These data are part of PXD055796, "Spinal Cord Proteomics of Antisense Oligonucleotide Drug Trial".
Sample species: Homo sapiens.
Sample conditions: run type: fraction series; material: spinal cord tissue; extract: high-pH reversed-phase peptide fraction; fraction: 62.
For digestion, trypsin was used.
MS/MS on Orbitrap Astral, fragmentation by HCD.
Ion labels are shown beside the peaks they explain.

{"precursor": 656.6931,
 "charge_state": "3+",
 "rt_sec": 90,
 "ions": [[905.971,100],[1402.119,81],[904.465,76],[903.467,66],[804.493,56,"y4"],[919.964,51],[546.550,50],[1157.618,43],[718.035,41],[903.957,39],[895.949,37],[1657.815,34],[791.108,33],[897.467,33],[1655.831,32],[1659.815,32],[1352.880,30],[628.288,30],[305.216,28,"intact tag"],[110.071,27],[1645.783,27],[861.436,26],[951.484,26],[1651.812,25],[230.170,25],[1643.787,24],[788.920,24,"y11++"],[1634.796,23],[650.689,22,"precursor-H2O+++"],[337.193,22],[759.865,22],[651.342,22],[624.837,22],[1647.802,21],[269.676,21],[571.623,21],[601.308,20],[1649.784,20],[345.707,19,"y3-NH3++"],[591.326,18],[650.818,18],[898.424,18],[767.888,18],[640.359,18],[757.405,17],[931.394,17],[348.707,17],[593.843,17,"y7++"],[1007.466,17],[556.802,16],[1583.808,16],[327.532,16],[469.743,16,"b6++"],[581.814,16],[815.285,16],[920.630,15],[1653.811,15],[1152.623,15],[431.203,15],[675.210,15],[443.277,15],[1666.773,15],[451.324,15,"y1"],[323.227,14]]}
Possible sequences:
* (tmtpro)-SSSSERPEPQQK(tmtpro)	90%
PTMs: a TMTpro tag on the N-terminus and a TMTpro tag on K12; Mass error: +0.3 ppm; Explained intensity: 11%; Source protein: SRSF protein kinase 2 (SRPK2, P78362); Measured neutral mass: 1967.057 Da; Order not shown by the fragments: S2-E5, P7-E8, P9-Q11